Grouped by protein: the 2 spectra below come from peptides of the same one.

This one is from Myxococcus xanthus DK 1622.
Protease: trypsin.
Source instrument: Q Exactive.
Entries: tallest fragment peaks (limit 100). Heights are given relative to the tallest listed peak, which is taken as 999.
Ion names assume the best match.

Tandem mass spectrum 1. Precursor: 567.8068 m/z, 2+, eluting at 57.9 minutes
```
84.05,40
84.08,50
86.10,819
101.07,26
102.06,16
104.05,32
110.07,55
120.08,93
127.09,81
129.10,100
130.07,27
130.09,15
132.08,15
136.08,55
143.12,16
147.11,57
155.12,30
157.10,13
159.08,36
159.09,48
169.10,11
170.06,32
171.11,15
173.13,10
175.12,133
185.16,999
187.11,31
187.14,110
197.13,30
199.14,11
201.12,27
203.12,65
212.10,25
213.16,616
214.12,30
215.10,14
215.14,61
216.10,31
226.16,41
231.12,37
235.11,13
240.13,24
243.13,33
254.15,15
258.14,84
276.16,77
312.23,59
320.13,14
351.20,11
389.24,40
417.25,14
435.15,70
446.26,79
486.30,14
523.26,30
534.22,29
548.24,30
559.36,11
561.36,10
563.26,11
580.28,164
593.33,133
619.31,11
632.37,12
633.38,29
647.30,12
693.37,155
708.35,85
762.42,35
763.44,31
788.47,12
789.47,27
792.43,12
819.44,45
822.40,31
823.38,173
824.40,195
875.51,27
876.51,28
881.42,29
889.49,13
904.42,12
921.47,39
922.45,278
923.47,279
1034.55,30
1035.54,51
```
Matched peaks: y1 = 147.11, y2 = 276.16, y3 = 389.24, y4 = 446.26, y5 = 593.33, y6 = 708.35, y7 = 823.38, y8 = 922.45, y9 = 1035.54, b2 = 213.16, b3 = 312.23, y1-H2O = 129.10, y1-NH3 = 130.09, y2-H2O = 258.14, a2 = 185.16, internal GI-CO = 143.12, internal GI = 171.11, internal VD-CO = 187.11, internal VD = 215.10, internal IE-CO = 215.14, internal IE = 243.13, internal N[+0.9840]FG = 320.13, internal DN[+0.9840]FG = 435.15, immonium E-H2O = 84.05, immonium K-NH3 = 84.08, immonium L/I = 86.10, immonium E = 102.06, immonium F = 120.08
Leading candidate: VLVDN[+0.9840]FGIEK
Certainty: near certain, 99%

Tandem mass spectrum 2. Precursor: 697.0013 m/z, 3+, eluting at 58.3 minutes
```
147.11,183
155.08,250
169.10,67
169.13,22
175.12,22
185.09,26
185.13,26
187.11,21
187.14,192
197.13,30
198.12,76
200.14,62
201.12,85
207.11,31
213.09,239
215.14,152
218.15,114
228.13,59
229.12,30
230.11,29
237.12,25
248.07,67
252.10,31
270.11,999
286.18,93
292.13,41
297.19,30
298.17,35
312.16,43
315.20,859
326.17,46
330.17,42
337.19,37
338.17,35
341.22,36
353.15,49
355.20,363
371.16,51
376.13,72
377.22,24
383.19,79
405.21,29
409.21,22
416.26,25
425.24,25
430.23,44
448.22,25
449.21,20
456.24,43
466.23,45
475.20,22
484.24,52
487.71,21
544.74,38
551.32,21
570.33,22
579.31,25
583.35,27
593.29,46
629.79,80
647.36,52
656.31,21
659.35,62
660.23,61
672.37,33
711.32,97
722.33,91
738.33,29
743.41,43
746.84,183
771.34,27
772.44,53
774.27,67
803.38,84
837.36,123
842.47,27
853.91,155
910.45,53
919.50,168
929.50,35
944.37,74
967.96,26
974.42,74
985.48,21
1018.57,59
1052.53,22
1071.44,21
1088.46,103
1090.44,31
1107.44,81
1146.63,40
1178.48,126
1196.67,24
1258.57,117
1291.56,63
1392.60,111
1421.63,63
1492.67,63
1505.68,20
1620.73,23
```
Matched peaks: y1 = 147.11, y2 = 218.15, y3 = 315.20, y4 = 430.23, y5 = 593.29, y6 = 722.33, y7 = 837.36, y8 = 974.42, y8²⁺ = 487.71, y9 = 1088.46, y9²⁺ = 544.74, y11 = 1258.57, y11²⁺ = 629.79, y12 = 1421.63, y12²⁺ = 711.32, y13 = 1492.67, y13²⁺ = 746.84, y14²⁺ = 803.38, y15²⁺ = 853.91, y16²⁺ = 910.45, y17²⁺ = 967.96, b2 = 155.08, b3 = 270.11, b4 = 383.19, b5 = 484.24, y2-H2O = 200.14, y2-NH3 = 201.12, y3-H2O = 297.19, y3-NH3 = 298.17, y9-NH3 = 1071.44, y13-NH3²⁺ = 738.33, b3-H2O = 252.10, b5-H2O = 466.23, b6-H2O = 579.31, a4 = 355.20, a5 = 456.24, internal PA = 169.10, internal PD-CO = 185.09, internal IA = 185.13, internal IT-CO = 187.14, internal IT-H2O = 197.13, internal PD = 213.09, internal IT = 215.14, internal IN = 228.13, internal DI = 229.12, internal TIA = 286.18, internal AYG = 292.13, internal DIT-H2O = 312.16, internal PDI = 326.17, internal DIT = 330.17, internal IAYG = 405.21, internal YGIN = 448.22
Leading candidate: GPDITIAYGINHN[+0.9840]EYDPAK
Certainty: near certain, 99%

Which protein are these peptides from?
Glyceraldehyde-3-phosphate dehydrogenase (gapA, Q1D8J1).

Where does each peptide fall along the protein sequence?
GPDITIAYGINHNEYDPAK (126-144), VLVDNFGIEK (164-173).

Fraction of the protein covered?
A total of 29 of 336 residues (9%).